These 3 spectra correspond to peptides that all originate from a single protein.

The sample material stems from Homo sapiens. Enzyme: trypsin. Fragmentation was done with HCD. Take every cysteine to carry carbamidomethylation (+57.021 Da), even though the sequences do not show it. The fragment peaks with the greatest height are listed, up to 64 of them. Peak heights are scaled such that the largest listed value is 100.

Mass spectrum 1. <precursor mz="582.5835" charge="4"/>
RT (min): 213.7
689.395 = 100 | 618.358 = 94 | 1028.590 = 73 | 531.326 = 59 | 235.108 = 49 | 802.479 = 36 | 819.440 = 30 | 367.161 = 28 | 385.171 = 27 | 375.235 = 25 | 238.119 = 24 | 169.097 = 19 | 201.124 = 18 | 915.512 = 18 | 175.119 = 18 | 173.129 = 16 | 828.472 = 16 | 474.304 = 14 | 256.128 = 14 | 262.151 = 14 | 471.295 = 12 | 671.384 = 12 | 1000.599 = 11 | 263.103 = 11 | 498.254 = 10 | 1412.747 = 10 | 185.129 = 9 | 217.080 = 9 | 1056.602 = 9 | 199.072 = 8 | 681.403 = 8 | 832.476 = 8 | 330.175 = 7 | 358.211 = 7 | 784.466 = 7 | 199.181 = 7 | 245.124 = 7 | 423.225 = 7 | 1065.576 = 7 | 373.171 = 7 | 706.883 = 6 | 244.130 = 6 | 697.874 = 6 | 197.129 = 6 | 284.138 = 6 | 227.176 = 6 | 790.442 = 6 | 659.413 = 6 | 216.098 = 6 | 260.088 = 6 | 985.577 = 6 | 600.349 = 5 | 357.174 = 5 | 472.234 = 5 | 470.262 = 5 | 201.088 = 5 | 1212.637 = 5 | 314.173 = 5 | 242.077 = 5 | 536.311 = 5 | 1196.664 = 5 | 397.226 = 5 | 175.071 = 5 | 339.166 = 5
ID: LSFSGLRAPVPASELLASGVLSR (99%)
Annotation: 169.097: internal AP, 173.129: a2, 175.119: y1, 185.129: internal LA, 197.129: internal PV, 199.072: internal SE-18, 199.181: internal LL-28, 201.124: b2, 216.098: internal ASG, 217.080: internal SE, 227.176: internal LL, 235.108: internal SF, 238.119: internal PAS-18, 244.130: internal SGV, 245.124: y2-17, 256.128: internal PAS, 262.151: y2, 358.211: y3-17, 375.235: y3, 385.171: internal PASE, 474.304: y4, 498.254: internal PASEL, 531.326: y5, 600.349: y6-18, 618.358: y6, 671.384: y7-18, 689.395: y7, 697.874: b14-18(2+), 706.883: b14(2+), 784.466: y8-18, 802.479: y8, 832.476: b8, 1000.599: a10, 1028.590: b10, 1412.747: b14

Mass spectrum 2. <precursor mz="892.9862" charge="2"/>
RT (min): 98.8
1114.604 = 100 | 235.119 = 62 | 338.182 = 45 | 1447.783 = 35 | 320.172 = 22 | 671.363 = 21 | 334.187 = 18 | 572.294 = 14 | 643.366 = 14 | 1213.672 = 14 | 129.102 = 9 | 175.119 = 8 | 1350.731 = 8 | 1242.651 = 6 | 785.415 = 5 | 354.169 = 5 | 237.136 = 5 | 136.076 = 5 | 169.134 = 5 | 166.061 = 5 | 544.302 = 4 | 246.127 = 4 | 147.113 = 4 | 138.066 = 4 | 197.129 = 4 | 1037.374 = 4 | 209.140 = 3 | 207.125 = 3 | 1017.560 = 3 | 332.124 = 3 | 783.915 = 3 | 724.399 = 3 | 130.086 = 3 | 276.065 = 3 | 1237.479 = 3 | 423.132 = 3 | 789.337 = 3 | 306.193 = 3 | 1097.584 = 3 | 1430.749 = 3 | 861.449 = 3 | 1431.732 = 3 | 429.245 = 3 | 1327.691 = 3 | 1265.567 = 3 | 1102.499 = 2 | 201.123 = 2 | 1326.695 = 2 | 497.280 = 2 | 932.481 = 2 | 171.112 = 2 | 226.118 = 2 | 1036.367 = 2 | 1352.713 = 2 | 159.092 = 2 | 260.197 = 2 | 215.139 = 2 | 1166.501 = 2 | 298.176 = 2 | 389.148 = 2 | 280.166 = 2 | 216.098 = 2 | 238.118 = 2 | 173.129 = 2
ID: SLHPHVPGVTNLQVMR (99%)
Annotation: 169.134: internal VP-28, 173.129: a2, 175.119: y1, 197.129: internal VP, 201.123: b2, 207.125: internal HP-28, 209.140: internal HV-28, 216.098: internal TN, 235.119: internal HP, 237.136: internal HV, 320.172: b3-18, 334.187: internal PHV, 338.182: b3, 544.302: a5, 572.294: b5, 643.366: a6, 671.363: b6, 724.399: y13(2+), 783.915: y14-18(2+), 1017.560: y9, 1097.584: y10-17, 1114.604: y10, 1213.672: y11, 1350.731: y12, 1430.749: y13-17, 1447.783: y13

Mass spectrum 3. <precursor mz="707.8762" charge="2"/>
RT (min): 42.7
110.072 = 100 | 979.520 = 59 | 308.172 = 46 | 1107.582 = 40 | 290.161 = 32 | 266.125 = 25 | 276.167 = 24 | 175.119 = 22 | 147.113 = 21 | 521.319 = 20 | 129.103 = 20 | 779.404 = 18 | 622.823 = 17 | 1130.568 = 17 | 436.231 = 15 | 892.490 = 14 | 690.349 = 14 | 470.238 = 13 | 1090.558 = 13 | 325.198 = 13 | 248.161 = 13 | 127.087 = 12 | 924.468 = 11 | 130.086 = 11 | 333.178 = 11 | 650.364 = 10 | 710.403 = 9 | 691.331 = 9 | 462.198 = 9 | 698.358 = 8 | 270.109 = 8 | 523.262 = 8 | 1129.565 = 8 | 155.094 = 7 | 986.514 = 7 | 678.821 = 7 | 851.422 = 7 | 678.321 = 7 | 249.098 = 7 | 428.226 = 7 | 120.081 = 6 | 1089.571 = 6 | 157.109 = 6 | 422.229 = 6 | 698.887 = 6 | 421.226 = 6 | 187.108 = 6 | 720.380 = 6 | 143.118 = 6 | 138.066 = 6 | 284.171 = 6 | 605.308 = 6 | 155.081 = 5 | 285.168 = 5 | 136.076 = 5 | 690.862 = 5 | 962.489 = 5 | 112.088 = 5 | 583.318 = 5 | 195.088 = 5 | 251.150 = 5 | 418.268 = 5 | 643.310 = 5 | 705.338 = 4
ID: GLHQSIEEFRAK (99%)
Annotation: 110.072: H immonium, 112.088: R-17 immonium, 120.081: F immonium, 129.103: y1-18, 130.086: y1-17, 143.118: a2, 147.113: y1, 251.150: internal LH, 266.125: internal HQ, 290.161: b3-18, 308.172: b3, 436.231: b4, 521.319: y4, 523.262: b5, 622.823: y10(2+), 650.364: y5, 779.404: y6, 892.490: y7, 962.489: y8-17, 979.520: y8, 1089.571: y9-18, 1090.558: y9-17, 1107.582: y9

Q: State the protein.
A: Plectin (PLEC, Q15149).